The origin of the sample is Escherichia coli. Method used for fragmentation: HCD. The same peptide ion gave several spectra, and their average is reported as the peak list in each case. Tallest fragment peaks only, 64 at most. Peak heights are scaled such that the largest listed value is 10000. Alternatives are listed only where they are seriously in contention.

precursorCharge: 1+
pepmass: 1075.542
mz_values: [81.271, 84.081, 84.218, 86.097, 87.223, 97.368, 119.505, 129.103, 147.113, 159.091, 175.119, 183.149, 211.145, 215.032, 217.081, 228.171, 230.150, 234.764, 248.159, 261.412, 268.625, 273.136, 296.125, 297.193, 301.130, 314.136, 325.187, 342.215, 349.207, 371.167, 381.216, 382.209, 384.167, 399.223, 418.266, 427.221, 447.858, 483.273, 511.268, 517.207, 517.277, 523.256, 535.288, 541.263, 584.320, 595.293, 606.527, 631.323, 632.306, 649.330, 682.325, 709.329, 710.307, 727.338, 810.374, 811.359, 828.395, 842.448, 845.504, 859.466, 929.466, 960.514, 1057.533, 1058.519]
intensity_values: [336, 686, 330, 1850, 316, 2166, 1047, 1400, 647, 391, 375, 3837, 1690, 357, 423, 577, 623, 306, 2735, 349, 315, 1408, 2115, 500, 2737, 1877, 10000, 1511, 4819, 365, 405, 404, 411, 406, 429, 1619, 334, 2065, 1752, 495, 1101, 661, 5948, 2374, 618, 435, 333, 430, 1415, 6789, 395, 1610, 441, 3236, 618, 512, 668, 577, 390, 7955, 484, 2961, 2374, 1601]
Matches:
1. DTPINWTTK (confident, 99%)
Mods: none | Elemental formula: C48H74N12O16 | Bond coverage: 8 of 8 | From protein: Probable L,D-transpeptidase YbiS (ybiS, P0AAX8) | Location: 133-141
Fragment ions:
325.187 internal PIN
859.466 y(7)+
649.330 y(5)+
535.288 y(4)+
349.207 y(3)+
183.149 internal PI-CO
727.338 b(6)+
960.514 y(8)+
301.130 internal NW
248.159 y(2)+
541.263 b(5)+
1057.533 precursor-H2O+
314.136 b(3)+
86.097 immonium L/I
511.268 internal PINW
211.145 internal PI
427.221 b(4)+
709.329 b(6)-H2O+
1058.519 precursor-NH3+
632.306 y(5)-NH3+
273.136 internal NW-CO
129.103 y(1)-H2O+
517.277 y(4)-H2O+
84.081 immonium K-NH3
828.395 b(7)+
523.256 b(5)-H2O+
147.113 y(1)+
230.150 y(2)-H2O+
810.374 b(7)-H2O+
842.448 y(7)-NH3+
811.359 b(7)-NH3+
710.307 b(6)-NH3+
631.323 y(5)-H2O+
217.081 b(2)+
399.223 a(4)+
159.091 immonium W